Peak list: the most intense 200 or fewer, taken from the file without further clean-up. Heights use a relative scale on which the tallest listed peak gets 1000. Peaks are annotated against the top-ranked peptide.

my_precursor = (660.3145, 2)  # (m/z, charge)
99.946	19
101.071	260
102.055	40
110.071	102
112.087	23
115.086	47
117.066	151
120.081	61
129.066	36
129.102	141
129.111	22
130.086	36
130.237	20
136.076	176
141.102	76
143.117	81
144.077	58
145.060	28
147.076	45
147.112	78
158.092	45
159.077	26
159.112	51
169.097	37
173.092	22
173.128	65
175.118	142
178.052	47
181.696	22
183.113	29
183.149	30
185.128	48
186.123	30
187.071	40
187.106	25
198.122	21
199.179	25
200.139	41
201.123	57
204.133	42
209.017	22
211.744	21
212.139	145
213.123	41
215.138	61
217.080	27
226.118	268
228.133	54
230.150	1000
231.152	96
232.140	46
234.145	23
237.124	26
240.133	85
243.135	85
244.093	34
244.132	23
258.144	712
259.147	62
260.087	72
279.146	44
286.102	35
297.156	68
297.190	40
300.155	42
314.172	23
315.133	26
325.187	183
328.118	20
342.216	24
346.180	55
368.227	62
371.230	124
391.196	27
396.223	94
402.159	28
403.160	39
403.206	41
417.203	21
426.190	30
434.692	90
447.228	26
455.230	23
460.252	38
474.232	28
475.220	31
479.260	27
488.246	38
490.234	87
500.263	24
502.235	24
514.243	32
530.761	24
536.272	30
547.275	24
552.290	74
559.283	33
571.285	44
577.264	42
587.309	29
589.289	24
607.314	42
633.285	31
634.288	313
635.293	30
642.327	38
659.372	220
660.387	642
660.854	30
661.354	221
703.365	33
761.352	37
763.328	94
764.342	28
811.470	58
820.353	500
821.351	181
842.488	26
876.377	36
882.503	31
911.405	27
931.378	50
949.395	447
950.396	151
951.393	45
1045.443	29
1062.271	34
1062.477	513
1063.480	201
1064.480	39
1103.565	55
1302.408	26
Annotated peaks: 175.12 (y1 +R); 232.14 (y2 +G); 346.18 (y4 +GG); 403.21 (y5 +G); 490.23 (y6 +S); 577.26 (y7 +S); 634.29 (y8 +G); 763.33 (y9 +E); 820.35 (y10 +G); 949.40 (y11 +E); 1062.48 (y12 +L); 145.06 (b1 +(+57.02)-S); 258.14 (b2 +L); 371.23 (b3 +L); 158.09 (y1-NH3); 931.38 (y11-H2O); 1045.44 (y12-NH3); 240.13 (b2-H2O); 117.07 (a1); 230.15 (a2); 159.08 (int. EG-CO); 187.07 (int. EG); 215.14 (int. LE-CO); 243.14 (int. LE); 244.09 (int. GEG); 300.16 (int. LEG); 102.06 (Imm-E); 112.09 (Imm-R-NH3); 231.15 (a2 13C); 259.15 (b2 13C); 635.29 (y8 13C); 821.35 (y10 13C); 950.40 (y11 13C); 951.39 (y11 13C2); 1063.48 (y12 13C); 1064.48 (y12 13C2)
Best hit: (+57.02)-SLLEGEGSSGGGGR (moderate, 80%)
Precursor neutral mass: 1318.614 Da

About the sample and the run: The sample was sourced from Homo sapiens. The sample: strain: HepG2; material: cell lysate; genotype: stable expression of FLAG-tagged CAD; treatment: pull-down with bait FLAG-CAD; extract: anti-FLAG M2 affinity purification, on-bead tryptic digest. The sample was digested using trypsin. The spectra come from Q Exactive, and fragmentation was by HCD.